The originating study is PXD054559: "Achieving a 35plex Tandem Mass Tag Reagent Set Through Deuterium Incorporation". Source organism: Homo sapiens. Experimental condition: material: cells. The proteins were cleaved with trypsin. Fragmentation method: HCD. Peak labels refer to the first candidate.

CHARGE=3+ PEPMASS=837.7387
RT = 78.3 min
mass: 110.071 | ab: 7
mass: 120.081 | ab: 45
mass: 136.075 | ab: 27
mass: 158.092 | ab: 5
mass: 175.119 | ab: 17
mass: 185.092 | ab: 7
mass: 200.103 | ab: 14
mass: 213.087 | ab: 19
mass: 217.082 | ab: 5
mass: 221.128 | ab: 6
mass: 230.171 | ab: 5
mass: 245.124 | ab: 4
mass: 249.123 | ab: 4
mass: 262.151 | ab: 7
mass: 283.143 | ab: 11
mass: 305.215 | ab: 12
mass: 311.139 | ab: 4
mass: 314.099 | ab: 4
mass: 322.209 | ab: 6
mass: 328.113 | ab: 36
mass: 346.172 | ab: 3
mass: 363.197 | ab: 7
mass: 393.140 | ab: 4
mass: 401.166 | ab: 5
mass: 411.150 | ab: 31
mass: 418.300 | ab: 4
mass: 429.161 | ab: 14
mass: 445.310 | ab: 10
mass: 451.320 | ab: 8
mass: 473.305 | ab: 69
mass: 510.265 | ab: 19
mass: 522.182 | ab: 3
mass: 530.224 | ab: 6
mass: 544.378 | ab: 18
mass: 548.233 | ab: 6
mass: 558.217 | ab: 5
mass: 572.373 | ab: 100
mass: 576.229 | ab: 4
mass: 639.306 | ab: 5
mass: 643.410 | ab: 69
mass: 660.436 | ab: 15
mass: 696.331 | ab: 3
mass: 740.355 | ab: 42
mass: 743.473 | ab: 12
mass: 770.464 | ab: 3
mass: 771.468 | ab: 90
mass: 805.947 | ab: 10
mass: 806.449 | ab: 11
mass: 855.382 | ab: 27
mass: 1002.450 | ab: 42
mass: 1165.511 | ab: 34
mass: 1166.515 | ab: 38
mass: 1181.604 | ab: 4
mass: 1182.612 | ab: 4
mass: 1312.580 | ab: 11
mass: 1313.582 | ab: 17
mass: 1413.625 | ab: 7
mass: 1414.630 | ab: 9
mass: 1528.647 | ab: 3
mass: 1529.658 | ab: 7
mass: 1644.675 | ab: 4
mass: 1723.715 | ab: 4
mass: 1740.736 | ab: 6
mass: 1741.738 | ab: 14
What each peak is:
y1 +R: 175.119
y2 +S: 262.151
y3 +T: 363.197
y4 +F: 510.265
y5 +E: 639.306
y6 +T: 740.355
y7 +D: 855.382
y8 +F: 1002.450
y9 +Y: 1165.511
y10 +F: 1312.580
y11 +T: 1413.625
y12 +D: 1528.647
y14 +PD: 1740.736
b2 +(tmtpro)-PA: 473.305
b3 +V: 572.373
b4 +A: 643.410
b5 +Q: 771.468
y1-17: 158.092
y2-17: 245.124
y3-17: 346.172
y14-17: 1723.715
b9-18: 1181.604
a2: 445.310
a3: 544.378
a5: 743.473
int(PD-28): 185.092
int(AQ): 200.103
int(PD): 213.087
int(DT): 217.082
int(TF-28): 221.128
int(TF): 249.123
int(FY-28): 283.143
int(FY): 311.139
int(PDD): 328.113
int(PDDT): 429.161
int(PDDTF): 576.229
immonium F: 120.081
immonium Y: 136.075
cleaved tag: 305.215
y9 13C: 1166.515
b9-18 13C: 1182.612
y10 13C: 1313.582
y11 13C: 1414.630
Interpretation: (tmtpro)-PAVAQPDDTFYFDTEFTSR (prob. 99%)
Calculated mass: 2510.1926 Da
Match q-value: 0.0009
Source protein: Ribosomal protein S6 kinase alpha-1 (RPS6KA1, Q15418)
Protein positions: 340-358
Taxon: Homo sapiens
Order not fixed by the main ion series: P1-A2, P6-D7